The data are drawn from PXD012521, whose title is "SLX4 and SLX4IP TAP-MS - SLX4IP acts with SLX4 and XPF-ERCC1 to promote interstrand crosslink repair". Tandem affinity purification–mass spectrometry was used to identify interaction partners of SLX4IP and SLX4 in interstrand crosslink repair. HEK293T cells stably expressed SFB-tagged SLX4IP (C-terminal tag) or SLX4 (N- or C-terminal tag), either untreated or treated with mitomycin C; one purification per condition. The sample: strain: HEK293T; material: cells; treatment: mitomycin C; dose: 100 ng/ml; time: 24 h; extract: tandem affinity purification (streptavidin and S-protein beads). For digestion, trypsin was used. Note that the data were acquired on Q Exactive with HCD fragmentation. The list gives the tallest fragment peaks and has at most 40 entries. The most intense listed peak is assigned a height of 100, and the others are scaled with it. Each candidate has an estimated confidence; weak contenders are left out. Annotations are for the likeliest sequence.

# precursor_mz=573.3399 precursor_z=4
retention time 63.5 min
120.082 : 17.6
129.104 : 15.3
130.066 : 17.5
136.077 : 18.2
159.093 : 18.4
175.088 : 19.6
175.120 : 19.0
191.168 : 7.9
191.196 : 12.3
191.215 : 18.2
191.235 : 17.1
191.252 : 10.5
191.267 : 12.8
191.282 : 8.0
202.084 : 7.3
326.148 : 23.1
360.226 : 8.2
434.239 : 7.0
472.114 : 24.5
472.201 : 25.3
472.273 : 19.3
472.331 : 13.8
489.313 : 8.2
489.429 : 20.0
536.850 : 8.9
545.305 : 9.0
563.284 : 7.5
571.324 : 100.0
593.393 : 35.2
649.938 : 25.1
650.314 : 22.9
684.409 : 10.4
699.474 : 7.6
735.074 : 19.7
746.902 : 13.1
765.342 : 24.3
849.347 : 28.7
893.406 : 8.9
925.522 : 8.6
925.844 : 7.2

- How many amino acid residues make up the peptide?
  A total of 21 residues.

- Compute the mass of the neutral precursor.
  A neutral mass of 2289.330 Da follows from (m/z − 1.00728) × 4.

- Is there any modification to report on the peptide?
  No modifications to list.

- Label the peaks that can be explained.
  129.104 -> b2²⁺, 175.120 -> y1, 434.239 -> y4, 536.850 -> b10²⁺, 563.284 -> y5, 593.393 -> b11²⁺, 649.938 -> b12²⁺, 650.314 -> y6, 699.474 -> b13²⁺, 765.342 -> y7, 893.406 -> y8

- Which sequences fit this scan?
  1) KKKPPVSPPLLLVQDSETTGR (secure)

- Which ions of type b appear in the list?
  b2, b10, b11, b12 and b13.

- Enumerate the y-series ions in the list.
  y1, y4, y5, y6, y7 and y8.

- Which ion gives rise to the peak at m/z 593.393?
  It is b11²⁺ at m/z 593.393: the first 11 residues (KKKPPVSPPLL), charge 2+.

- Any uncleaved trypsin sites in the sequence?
  The count is 2, after K1 and K2.